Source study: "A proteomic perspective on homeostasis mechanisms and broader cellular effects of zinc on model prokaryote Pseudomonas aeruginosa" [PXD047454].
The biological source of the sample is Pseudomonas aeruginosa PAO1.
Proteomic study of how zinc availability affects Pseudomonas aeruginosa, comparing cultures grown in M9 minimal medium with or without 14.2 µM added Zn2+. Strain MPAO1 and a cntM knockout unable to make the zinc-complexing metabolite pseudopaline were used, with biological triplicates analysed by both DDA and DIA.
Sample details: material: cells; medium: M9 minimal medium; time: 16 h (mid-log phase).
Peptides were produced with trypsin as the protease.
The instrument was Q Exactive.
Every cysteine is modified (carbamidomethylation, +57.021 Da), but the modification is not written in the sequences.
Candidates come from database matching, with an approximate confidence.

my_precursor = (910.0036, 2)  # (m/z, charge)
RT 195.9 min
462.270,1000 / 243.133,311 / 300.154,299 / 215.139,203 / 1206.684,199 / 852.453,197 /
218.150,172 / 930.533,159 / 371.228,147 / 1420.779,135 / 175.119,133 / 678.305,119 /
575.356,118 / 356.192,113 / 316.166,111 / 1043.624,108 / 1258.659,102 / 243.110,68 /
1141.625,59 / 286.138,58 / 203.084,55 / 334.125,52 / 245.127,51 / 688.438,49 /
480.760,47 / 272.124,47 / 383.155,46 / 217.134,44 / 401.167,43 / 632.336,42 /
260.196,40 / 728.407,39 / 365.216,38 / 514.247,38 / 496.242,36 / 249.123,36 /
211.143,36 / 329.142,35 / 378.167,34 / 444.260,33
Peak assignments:
internal-LP 211.143
a2 215.139
internal-PF-CO 217.134
y2 218.150
internal-NQ 243.110
b2 243.133
internal-PF 245.127
internal-GVD 272.124
internal-EGV 286.138
b3 300.154
internal-PFA 316.166
internal-LNQ 356.192
y3 365.216
internal-DVY 378.167
internal-EGVD 401.167
y4-H2O 444.260
y4 462.270
b5-H2O 496.242
b5 514.247
y5 575.356
y6 688.438
y8 930.533
y9 1043.624
y10 1206.684
y12 1420.779
Candidate: IEGVDVYLNQLLPFAK 99%
Mods: none | Formula: C86H135N19O24 | Theoretical neutral mass: 1817.9927 Da | Explained intensity: 75% | Cleavages seen: 12 of 15 | Protein: PslD (pslD, Q9I1N5) | Residues: 227-242 | Precursor neutral mass: 1817.993 Da